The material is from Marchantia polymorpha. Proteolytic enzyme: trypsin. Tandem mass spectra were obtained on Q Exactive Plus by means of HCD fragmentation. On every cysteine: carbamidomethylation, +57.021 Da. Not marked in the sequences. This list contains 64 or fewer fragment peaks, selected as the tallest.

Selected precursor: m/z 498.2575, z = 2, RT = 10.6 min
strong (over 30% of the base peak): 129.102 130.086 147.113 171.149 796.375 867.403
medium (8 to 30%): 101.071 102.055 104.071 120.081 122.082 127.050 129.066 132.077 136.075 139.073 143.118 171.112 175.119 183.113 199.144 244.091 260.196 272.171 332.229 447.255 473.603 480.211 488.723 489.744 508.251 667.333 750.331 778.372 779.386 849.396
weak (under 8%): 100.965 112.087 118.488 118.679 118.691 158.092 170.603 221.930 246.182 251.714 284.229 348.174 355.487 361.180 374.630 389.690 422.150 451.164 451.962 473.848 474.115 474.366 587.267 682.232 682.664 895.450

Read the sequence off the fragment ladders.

The precursor has m/z 498.2575 and charge 2+, which gives a neutral mass of 994.500 Da.

y series, C-terminal residue first, counted from water plus a proton (19.018):
y1 147.113: +128.095 = K
y2 246.182: +99.069 = V
y 667.333: +421.151 = an unread stretch
y 796.375: +129.042 = E
y 867.403: +71.028 = A
Intact peptide (MH+) less the final y ion: 128.10 = K

Here is the b series, read from the N-terminus and starting from a proton (1.007):
b 587.267: +586.260 = an unread stretch
b 750.331: +163.064 = Y
b 849.396: +99.065 = V
End of the b ladder to MH+ - H2O: 128.10 = K

Joining the ladders at b 587.267 and y 667.333: 258.09 = possibly E + E

Combined: KAE[gap 258.09]YVK. These steps give only the mass of each gap.

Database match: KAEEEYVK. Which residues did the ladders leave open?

258.09 Da is EE, whose residues add up to 258.085.
The whole peptide comes to 994.497 Da, against 994.500 measured.

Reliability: 99%
Peak assignments: immonium E at 102.055, y1-H2O at 129.102, y1-NH3 at 130.086, immonium Y at 136.075, y1 at 147.113, b2-NH3 at 183.113, y2 at 246.182, y6-H2O++ at 389.690, p-NH3++ at 489.744, b5 at 587.267, y5 at 667.333, b6 at 750.331, y6-H2O at 778.372, y6 at 796.375, b7 at 849.396, y7 at 867.403